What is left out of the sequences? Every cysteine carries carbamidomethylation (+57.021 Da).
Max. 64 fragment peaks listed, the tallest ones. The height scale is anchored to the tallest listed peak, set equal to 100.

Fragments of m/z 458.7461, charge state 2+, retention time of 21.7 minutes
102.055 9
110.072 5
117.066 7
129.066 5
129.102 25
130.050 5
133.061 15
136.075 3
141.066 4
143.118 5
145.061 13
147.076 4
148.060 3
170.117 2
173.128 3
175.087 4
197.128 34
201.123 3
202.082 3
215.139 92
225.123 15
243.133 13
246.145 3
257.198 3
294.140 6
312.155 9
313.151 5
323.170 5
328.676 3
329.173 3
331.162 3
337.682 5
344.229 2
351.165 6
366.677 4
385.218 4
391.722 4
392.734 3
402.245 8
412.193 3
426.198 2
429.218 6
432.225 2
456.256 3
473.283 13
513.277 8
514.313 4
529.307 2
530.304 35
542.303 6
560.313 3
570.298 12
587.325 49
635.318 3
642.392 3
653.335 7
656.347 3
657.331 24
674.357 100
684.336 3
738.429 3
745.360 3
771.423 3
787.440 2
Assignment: ELSGGARIN (99%)
Calculated monoisotopic mass: 915.4774 Da | Precursor error: +0.3 ppm | Matched intensity: 72% | Bonds covered: 8 of 8 | Observed mass: 915.478 Da | Order not shown by the fragments: none
Marked peaks:
| m/z | ion |
|---|---|
| 102.055 | a1 |
| 117.066 | internal SG-CO |
| 129.066 | internal GA |
| 133.061 | y1 |
| 145.061 | internal SG |
| 173.128 | internal LS-CO |
| 201.123 | internal LS |
| 202.082 | internal SGG |
| 215.139 | a2 |
| 225.123 | b2-H2O |
| 243.133 | b2 |
| 246.145 | y2 |
| 312.155 | b3-H2O |
| 328.676 | y7-H2O²⁺ |
| 337.682 | y7²⁺ |
| 385.218 | y3-NH3 |
| 402.245 | y3 |
| 426.198 | b5-H2O |
| 456.256 | y4-NH3 |
| 473.283 | y4 |
| 513.277 | y5-NH3 |
| 530.304 | y5 |
| 570.298 | y6-NH3 |
| 587.325 | y6 |
| 653.335 | b7-H2O |
| 656.347 | y7-H2O |
| 657.331 | y7-NH3 |
| 674.357 | y7 |
| 787.440 | y8 |

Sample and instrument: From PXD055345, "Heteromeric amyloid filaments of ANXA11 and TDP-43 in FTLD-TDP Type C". This sample is of Homo sapiens origin. The sample: material: prefrontal cortex, sarkosyl-insoluble filament extract; clinical group: FTLD-TDP type C; extract: sarkosyl-insoluble, chymotrypsin digest; fraction: 1. Digest: chymotrypsin. Instrument: Q Exactive Plus, HCD.